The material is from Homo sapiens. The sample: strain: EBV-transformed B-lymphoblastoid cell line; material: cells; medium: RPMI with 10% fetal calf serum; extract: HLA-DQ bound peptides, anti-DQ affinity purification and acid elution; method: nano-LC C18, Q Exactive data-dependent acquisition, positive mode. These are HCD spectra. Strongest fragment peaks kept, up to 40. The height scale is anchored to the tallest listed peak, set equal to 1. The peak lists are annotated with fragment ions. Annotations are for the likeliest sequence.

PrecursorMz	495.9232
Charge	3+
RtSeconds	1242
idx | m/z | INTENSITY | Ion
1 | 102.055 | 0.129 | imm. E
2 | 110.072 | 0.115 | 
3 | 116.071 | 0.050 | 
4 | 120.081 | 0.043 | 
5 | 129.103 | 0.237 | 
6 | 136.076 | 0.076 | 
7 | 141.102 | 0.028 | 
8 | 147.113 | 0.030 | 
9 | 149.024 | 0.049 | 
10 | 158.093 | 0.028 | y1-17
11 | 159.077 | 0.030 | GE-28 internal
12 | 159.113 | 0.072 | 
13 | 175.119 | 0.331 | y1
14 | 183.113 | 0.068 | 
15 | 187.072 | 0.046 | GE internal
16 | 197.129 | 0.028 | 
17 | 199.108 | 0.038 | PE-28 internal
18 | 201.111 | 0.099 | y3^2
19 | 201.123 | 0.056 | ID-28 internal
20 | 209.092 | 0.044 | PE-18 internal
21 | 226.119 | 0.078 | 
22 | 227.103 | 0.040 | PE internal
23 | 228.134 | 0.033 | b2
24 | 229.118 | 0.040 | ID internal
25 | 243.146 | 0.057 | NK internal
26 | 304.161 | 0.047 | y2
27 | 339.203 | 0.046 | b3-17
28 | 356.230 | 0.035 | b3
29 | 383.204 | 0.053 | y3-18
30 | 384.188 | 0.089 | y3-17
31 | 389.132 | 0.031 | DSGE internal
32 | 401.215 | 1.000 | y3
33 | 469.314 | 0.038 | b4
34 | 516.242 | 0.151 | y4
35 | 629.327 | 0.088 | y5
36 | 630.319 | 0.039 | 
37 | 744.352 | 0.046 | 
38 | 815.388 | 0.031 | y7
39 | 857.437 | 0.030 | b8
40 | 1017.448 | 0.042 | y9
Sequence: LNKIDSGELDPER
Confidence: very strong, 99%
Close rivals: none
Chemical formula: C62H104N18O24
Calculated mass: 1484.7471 Da
Explained intensity: 73%
Bond coverage: 9 of 12
Taxon: Homo sapiens
Observed mass: 1484.748 Da
Order not shown by the fragments: L1-N2, D5-S6, G7-E8